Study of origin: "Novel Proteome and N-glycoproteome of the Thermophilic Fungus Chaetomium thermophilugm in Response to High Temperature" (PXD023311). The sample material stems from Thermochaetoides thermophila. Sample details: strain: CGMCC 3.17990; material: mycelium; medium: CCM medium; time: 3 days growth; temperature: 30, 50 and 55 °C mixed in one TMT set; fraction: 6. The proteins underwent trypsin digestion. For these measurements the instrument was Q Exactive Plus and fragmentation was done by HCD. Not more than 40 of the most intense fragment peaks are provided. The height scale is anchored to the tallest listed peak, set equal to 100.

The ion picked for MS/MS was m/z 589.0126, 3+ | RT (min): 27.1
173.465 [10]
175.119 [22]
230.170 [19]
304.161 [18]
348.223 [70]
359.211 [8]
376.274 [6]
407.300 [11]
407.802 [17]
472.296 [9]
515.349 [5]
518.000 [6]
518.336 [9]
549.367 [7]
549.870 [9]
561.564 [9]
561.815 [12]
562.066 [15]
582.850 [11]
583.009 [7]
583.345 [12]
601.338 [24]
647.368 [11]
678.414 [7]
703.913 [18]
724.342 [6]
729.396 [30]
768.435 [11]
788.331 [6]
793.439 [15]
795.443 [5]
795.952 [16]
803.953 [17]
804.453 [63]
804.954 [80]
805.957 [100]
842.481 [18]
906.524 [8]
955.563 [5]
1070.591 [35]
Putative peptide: (+229.16)-ELEQLLDYK(+229.16)R
Estimated confidence: very strong, 99%
Modifications: a TMT 6/10/11-plex tag on the N-terminus and a TMT 6/10/11-plex tag on K9; Mass error: -1.6 ppm; Intensity explained: 46%; Bond coverage: 8 of 9; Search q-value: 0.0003; Protein match: Endocytosis protein 3 (CTHT_0038390, G0S8K3); Species: Chaetomium thermophilum; Neutral mass: 1764.016 Da; Order not fixed by the main ion series: Y8-K9
Marked peaks: 175.119 = y1, 230.170 = cleaved tag, 348.223 = y3++, 359.211 = b1, 472.296 = b2, 515.349 = y2-NH3, 582.850 = y7++, 583.009 = p-H2O+++, 583.345 = p-H2O+++ isotope, 601.338 = b3, 647.368 = y8++, 678.414 = y3-NH3, 703.913 = y9++, 729.396 = b4, 793.439 = y4-NH3, 795.952 = b9++, 842.481 = b5, 906.524 = y5-NH3, 955.563 = b6, 1070.591 = b7